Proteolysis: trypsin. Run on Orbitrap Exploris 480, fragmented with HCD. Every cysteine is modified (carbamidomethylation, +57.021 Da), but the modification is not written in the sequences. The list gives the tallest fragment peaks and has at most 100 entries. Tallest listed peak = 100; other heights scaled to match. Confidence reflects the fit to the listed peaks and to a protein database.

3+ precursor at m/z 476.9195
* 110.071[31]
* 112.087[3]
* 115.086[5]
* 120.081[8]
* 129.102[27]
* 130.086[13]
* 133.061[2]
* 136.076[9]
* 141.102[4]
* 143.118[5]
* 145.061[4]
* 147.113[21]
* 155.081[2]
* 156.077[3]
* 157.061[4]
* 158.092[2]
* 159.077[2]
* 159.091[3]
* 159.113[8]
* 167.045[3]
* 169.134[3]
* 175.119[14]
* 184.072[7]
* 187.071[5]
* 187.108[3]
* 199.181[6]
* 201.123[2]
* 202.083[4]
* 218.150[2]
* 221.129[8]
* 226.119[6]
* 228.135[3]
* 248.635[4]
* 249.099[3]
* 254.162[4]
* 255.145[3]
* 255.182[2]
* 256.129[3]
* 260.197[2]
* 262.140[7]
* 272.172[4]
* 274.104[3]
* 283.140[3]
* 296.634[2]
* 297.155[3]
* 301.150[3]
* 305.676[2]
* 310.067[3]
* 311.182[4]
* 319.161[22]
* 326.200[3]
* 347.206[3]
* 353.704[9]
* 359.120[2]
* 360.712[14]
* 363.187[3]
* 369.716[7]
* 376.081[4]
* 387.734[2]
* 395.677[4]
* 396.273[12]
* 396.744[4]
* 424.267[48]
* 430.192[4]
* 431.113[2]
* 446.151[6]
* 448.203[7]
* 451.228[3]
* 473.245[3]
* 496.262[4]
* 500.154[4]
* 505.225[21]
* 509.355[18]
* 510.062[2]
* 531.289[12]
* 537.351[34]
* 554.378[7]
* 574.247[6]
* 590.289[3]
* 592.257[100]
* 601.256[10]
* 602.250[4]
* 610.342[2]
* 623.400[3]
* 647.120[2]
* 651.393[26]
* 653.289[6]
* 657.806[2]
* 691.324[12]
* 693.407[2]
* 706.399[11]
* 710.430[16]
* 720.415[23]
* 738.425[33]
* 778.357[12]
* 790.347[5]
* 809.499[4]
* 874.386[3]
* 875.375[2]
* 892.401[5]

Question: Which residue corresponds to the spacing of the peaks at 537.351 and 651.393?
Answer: The residue matching the gap of 114.042 is asparagine (N), residue mass 114.043.

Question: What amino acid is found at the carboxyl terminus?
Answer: Residue: lysine (K).

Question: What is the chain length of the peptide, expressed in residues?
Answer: Length: 14 residues.

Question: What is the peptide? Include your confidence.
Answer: RPGLINSVSGEGDK
Conf.: 99%

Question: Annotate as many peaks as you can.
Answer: 147.113 [y(1)+], 262.140 [y(2)+], 319.161 [y(3)+], 448.203 [y(4)+], 505.225 [y(5)+], 592.257 [y(6)+], 296.634 [y(6)++], 691.324 [y(7)+], 778.357 [y(8)+], 892.401 [y(9)+], 254.162 [b(2)+], 311.182 [b(3)+], 424.267 [b(4)+], 537.351 [b(5)+], 651.393 [b(6)+], 326.200 [b(6)++], 738.425 [b(7)+], 369.716 [b(7)++], 129.102 [y(1)-H2O+], 130.086 [y(1)-NH3+], 301.150 [y(3)-H2O+], 430.192 [y(4)-H2O+], 574.247 [y(6)-H2O+], 874.386 [y(9)-H2O+], 875.375 [y(9)-NH3+], 720.415 [b(7)-H2O+], 360.712 [b(7)-H2O++], 396.273 [a(4)+], 509.355 [a(5)+], 623.400 [a(6)+], 710.430 [a(7)+], 145.061 [int(SG)], 155.081 [int(PG)], 159.077 [int(GE-CO)], 159.113 [int(SV-CO)], 184.072 [int(NS-H2O)], 187.071 [int(GE)], 187.108 [int(SV)], 202.083 [int(NS)], 228.135 [int(IN)], 274.104 [int(SGE)], 359.120 [int(GEGD)], 112.087 [immonium R-NH3]

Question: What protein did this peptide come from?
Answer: Methyltetrahydrofolate cobalamin methyltransferase (GQ588_04210, A0A857DI54), residues 91 to 104.

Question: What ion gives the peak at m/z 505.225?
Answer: The m/z 505.225 peak is y(5)+, meaning the last 5 residues (GEGDK), charge 1+.

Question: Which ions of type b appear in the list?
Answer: b2, b3, b4, b5, b6 and b7.